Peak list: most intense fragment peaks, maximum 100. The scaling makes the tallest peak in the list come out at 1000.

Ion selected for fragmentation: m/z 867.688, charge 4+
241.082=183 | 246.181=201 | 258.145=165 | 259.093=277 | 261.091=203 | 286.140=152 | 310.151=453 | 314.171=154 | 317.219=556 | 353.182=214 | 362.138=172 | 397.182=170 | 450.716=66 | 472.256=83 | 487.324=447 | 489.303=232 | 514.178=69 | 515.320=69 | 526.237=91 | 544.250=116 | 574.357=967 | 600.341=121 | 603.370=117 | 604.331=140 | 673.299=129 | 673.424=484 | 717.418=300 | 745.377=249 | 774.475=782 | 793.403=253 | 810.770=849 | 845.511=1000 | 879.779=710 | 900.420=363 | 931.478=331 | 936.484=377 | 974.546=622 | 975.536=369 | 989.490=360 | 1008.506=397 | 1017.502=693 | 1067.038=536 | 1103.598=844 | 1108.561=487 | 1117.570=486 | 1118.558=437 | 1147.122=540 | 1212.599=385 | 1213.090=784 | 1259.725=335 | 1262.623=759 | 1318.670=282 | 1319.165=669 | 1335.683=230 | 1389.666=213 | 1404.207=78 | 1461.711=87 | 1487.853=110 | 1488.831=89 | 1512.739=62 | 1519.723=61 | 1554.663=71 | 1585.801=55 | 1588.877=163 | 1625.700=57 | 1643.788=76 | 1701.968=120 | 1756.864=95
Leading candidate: GKNEDIDRVPFLNSYIDGVTMEEATVSGILGK, probability 90%
Modified residues: none
Formula: C151H243N39O52S
Theoretical neutral mass: 3466.7290 Da
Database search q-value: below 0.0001
Protein match: Zinc finger CCCH-type antiviral protein 1 (Zc3hav1, Q3UPF5)
Species: Mus musculus
Observed mass: 3466.723 Da
Fragment assignments:
845.511	y9
574.357	y6
1103.598	y11
774.475	y8
1017.502	b18 2+
974.546	y10
317.219	y3
1067.038	b19 2+
1108.561	b20-H2O 2+
1117.570	b20 2+
673.424	y7
310.151	b8 3+
487.324	y5
1008.506	b18-H2O 2+
1212.599	y23-NH3 2+
931.478	b16 2+
1318.670	y13-NH3
259.093	int(EE)
793.403	b14 2+
745.377	b20 3+
1335.683	y13
1389.666	b25-NH3 2+
261.091	int(ME)
241.082	int(EE-H2O)
362.138	int(TME)
258.145	int(GVT)
286.140	int(IDG)
472.256	int(PFLN)
1519.723	b28 2+
1585.801	b14
Probable second peptide in the scan: TAHSFEQVLTDITEAIKLDSGVVK, charge 3, m/z 867.80; its peaks: y2 246.181, b4 397.182, y5 489.303, b5 544.250, y6 604.331, b6 673.299, y7 717.418, b8 900.420, y12 1259.725, y15 1588.877, b15 1643.788, y16 1701.968

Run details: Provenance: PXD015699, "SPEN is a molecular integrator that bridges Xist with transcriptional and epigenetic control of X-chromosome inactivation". The sample derives from Mus musculus. The sample: material: nuclear extract; extract: GFP-trap immunoprecipitate. Peptides were produced with trypsin as the protease. How were the spectra acquired? On Q Exactive HF-X, using HCD.